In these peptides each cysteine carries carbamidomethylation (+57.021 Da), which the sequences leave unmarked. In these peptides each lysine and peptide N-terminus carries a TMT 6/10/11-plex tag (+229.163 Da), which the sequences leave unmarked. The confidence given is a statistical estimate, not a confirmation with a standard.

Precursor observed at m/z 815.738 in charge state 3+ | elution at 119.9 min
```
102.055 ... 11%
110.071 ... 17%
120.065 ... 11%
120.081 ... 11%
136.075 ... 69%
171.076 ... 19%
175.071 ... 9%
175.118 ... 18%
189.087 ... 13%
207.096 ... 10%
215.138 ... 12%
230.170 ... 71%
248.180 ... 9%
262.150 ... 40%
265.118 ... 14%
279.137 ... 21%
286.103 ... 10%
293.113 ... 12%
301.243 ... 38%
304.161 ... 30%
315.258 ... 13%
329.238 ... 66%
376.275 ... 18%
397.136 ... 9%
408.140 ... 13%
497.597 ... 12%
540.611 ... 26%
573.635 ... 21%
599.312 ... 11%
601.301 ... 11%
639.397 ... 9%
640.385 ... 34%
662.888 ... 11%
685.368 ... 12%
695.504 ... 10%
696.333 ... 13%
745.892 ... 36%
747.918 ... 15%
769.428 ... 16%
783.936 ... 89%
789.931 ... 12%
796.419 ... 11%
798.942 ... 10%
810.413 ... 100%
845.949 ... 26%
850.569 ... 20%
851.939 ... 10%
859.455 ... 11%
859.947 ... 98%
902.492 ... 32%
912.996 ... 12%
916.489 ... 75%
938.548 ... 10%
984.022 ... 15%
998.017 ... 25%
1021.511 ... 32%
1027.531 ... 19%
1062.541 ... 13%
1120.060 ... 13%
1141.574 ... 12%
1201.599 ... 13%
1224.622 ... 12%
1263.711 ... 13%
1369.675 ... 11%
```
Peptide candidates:
1) VPVDEHDVRVDEVLYEDST	99%
PTMs: only the fixed ones | Formula: C103[13C]4H166N25[15N]O39 | Share of listed intensity explained: 53% | Cleavages seen: 12 of 18 | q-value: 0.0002 | Protein: 5-formyltetrahydrofolate cyclo-ligase (SNRNP70, A0ABI7ZH22) | Species: Felis catus | Precursor neutral mass: 2444.192 Da | Order not shown by the fragments: P2-D4, H6-D7, V8-D11
Explained peaks: [(810.41, "b(12)++"), (859.95, "b(13)++"), (916.49, "b(14)++"), (230.17, "whole tag"), (136.08, "Imm-Y"), (329.24, "b(1)"), (301.24, "a(1)"), (745.89, "b(11)++"), (640.39, "b(4)"), (1021.51, "b(7)"), (998.02, "b(15)++"), (110.07, "Imm-H"), (769.43, "b(5)"), (265.12, "int(YE-CO)"), (1120.06, "b(17)++"), (189.09, "y(2)-H2O"), (1062.54, "b(16)++"), (408.14, "int(YED)"), (293.11, "int(YE)"), (120.07, "y(1)"), (102.06, "y(1)-H2O"), (207.10, "y(2)")]

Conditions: The biological material was derived from Felis catus. Conditions of this sample: material: kidney cortex. The peptides come from proteins digested with trypsin. Spectra were acquired on Orbitrap Fusion Lumos.